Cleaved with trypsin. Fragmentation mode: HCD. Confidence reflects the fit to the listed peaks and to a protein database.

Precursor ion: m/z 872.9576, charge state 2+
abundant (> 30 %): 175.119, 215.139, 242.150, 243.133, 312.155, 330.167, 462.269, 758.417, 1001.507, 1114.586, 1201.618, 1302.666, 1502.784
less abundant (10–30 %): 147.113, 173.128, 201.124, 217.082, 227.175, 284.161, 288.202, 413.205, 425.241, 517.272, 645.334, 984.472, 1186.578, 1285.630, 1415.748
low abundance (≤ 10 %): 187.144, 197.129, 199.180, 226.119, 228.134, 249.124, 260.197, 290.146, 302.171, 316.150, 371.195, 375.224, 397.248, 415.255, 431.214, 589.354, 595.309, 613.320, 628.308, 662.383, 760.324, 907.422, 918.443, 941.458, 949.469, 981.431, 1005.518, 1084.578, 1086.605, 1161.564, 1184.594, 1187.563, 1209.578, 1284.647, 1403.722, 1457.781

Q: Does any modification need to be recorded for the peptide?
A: No modifications to list.

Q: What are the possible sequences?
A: LESITSLQDLQNLDR
Est. probability: 99%

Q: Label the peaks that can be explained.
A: 173.128 = int SI-CO | 175.119 = y1 | 201.124 = int SI | 215.139 = a2 | 217.082 = int ES | 228.134 = int NL | 242.150 = int LQ | 243.133 = b2 | 290.146 = y2 | 302.171 = a3 | 312.155 = b3-H2O | 330.167 = b3 | 415.255 = int ITSL | 425.241 = b4-H2O | 431.214 = int ESIT | 517.272 = y4 | 613.320 = b6-H2O | 628.308 = y5-NH3 | 645.334 = y5 | 758.417 = y6 | 984.472 = y8-NH3 | 1001.507 = y8 | 1114.586 = y9 | 1184.594 = y10-NH3 | 1201.618 = y10 | 1284.647 = y11-H2O | 1285.630 = y11-NH3 | 1302.666 = y11 | 1415.748 = y12 | 1502.784 = y13

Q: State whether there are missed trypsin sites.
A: No site was missed.

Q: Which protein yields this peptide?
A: Metal-dependent hydrolase (B9G79_02915, A0A1Z3N543, Bdellovibrio bacteriovorus), residues 27 to 41.

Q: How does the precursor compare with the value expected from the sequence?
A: Calculated m/z 872.9574 implies an error of +0.2 ppm.